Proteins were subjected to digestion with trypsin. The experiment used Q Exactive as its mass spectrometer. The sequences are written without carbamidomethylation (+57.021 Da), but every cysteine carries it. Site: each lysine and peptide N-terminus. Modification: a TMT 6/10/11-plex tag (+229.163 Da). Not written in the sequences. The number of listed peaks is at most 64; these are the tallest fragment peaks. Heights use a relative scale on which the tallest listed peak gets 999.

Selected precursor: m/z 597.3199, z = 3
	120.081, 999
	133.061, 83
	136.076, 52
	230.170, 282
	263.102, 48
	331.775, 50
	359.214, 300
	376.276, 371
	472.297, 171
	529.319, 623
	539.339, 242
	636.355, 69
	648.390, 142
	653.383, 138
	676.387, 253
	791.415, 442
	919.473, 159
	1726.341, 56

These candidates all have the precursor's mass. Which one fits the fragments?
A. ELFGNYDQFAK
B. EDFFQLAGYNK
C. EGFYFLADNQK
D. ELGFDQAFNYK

D = ELGFDQAFNYK.

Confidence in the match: 99%
Fragment ions: 120.08: Imm-F | 136.08: Imm-Y | 230.17: intact tag | 263.10: internal-FD | 359.21: b1 | 376.28: y1 | 472.30: b2 | 529.32: b3 | 539.34: y2 | 636.36: y3-NH3 | 648.39: a4 | 653.38: y3 | 676.39: b4 | 791.42: b5 | 919.47: b6